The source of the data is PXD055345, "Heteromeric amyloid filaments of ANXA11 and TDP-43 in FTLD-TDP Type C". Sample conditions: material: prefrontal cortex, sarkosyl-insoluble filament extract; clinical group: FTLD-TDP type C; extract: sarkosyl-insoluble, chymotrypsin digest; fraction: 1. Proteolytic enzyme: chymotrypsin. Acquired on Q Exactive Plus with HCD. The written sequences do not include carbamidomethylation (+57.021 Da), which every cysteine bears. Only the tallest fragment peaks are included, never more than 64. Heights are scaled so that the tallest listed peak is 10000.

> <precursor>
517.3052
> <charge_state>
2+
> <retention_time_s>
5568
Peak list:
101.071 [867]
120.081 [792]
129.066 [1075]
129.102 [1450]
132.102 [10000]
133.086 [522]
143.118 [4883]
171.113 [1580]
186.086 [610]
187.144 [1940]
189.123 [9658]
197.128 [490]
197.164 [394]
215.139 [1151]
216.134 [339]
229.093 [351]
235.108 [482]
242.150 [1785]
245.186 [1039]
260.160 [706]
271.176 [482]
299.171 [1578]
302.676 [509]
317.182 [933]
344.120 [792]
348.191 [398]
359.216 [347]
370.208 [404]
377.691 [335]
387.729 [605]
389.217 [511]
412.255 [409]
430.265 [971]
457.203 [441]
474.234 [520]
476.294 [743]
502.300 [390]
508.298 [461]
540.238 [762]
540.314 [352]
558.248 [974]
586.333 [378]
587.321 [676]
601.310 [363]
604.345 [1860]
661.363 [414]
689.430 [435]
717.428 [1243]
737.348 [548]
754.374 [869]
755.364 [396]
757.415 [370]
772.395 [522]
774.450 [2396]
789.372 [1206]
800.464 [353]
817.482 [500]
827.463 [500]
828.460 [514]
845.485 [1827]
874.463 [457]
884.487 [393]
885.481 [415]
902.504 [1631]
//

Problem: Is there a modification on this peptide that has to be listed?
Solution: No, nothing to report.

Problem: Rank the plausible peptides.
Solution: KSFLQLGAGL (confident, 99%)

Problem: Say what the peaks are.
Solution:
- y1, 132.102
- y2, 189.123
- b7, 774.450
- b5, 604.345
- b8, 845.485
- y3-H2O, 242.150
- b9, 902.504
- y2-H2O, 171.113
- y4-H2O, 299.171
- b6, 717.428
- int(GA), 129.066
- y5, 430.265
- y4, 317.182
- immonium Q, 101.071
- immonium F, 120.081
- y3, 260.160
- b5-NH3, 587.321
- int(GAG), 186.086
- b7(2+), 387.729
- b8-NH3, 828.460
- int(FLQ), 389.217
- b5(2+), 302.676
- int(SF), 235.108
- precursor-H2O(2+), 508.298
- a6, 689.430
- b9-NH3, 885.481
- int(LQLG), 412.255
- int(QLGA), 370.208
- int(SFL), 348.191
- int(FLQL), 502.300
- b5-H2O, 586.333
- b6(2+), 359.216
- b2, 216.134

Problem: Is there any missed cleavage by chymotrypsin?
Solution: The enzyme failed to cut after F3, L4 and L6, giving a count of 3.

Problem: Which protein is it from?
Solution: V-type proton ATPase 16 kDa proteolipid subunit c (ATP6V0C, P27449), residues 88 to 97.